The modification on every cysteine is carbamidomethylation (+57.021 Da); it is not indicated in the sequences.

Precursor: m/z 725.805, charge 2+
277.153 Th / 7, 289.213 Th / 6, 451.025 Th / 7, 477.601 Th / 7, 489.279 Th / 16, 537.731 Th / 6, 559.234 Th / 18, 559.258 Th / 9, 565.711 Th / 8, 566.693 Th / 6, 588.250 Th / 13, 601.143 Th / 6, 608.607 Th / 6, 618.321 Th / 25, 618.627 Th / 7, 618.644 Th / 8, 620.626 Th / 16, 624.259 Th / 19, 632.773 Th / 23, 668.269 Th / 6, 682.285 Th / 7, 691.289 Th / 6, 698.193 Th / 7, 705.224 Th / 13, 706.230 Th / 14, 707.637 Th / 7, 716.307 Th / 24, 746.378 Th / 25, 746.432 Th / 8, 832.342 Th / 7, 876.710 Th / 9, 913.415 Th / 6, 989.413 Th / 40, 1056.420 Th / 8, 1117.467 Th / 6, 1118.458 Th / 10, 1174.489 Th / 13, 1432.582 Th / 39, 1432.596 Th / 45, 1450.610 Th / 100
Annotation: 989.413 = y7 | 746.378 = y6 | 618.321 = y5 | 632.773 = y9++ | 624.259 = y9-NH3++ | 559.234 = y8++ | 489.279 = y4 | 705.224 = b5 | 1117.467 = y8
Top candidate: ADFQY[Phospho]QESNLR
Conf.: near certain, 99%
Mods: phosphorylation on Y5; Elemental formula: C59H88N17O24P; Share of listed intensity explained: 30%; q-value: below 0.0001; Order not shown by the fragments: A1-D2, S8-R11

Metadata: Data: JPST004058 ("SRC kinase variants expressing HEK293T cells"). Organism of origin: Homo sapiens. The sample: strain: HEK293T; material: cell lysate; extract: TiO2 phosphopeptide enrichment. The proteins had been digested by trypsin.